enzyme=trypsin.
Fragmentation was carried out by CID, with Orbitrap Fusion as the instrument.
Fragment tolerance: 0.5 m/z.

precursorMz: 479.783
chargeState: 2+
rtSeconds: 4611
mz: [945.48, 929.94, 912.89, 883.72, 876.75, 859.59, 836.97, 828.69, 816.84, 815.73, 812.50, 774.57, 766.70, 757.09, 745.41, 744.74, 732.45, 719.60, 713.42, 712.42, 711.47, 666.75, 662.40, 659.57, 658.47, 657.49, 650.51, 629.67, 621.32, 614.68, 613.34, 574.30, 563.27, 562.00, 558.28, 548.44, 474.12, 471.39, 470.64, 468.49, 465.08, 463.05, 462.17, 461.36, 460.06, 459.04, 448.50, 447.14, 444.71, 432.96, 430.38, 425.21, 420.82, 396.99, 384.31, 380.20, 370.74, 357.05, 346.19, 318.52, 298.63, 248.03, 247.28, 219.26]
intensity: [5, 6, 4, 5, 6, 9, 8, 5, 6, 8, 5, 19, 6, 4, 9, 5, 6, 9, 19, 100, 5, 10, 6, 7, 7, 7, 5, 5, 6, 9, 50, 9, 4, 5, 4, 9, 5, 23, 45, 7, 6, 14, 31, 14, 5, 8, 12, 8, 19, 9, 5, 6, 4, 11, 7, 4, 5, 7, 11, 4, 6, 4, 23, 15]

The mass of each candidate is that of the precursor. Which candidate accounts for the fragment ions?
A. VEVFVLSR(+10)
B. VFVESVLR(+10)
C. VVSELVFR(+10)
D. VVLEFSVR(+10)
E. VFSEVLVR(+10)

Answer: B

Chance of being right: 0.98
What each peak is: 219.26: a(2) | 247.28: b(2) | 346.19: b(3) | 380.20: y(3)-NH3 | 470.64: parent-H2O++ | 613.34: y(5) | 712.42: y(6) | 713.42: y(6) M+1 | 774.57: b(7) | 859.59: y(7)